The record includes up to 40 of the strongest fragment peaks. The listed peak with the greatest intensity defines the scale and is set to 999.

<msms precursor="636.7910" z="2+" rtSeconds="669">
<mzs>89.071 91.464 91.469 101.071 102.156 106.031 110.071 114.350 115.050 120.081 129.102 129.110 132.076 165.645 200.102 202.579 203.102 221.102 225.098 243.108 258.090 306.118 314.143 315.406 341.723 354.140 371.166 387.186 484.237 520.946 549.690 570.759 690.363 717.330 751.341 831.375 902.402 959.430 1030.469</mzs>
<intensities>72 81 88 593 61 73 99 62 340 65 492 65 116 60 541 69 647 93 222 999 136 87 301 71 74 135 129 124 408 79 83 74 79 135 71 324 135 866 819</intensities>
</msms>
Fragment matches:
* 101.071 = immonium Q
* 115.050 = b1
* 200.102 = internal QA
* 203.102 = y2
* 225.098 = b2-H2O
* 243.108 = b2
* 258.090 = internal PC(cam)
* 314.143 = b3
* 354.140 = b4-NH3
* 371.166 = b4
* 570.759 = y11-H2O++
* 717.330 = y6
* 831.375 = y7
* 902.402 = y8
* 959.430 = y9
* 1030.469 = y10
First choice: (carb)-AQAGANTRPC(cam)PS (very likely, 85%); or none of these (long shot, 15%)
Modifications: carbamylation on the N-terminus and carbamidomethylation on C10
Formula: C49H81N19O19S
Precursor mass error: -0.2 ppm
Matched intensity: 71%
Bond coverage: 7 of 11
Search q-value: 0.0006
Species: Homo sapiens

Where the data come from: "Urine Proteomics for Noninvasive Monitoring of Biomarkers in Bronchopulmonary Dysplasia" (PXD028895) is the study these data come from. The sample originates from Homo sapiens. Conditions of this sample: material: urine; time: within 72 hours of birth; extract: MStern Blotting tryptic digest. Proteolysis: trypsin. These are HCD spectra acquired on Q Exactive.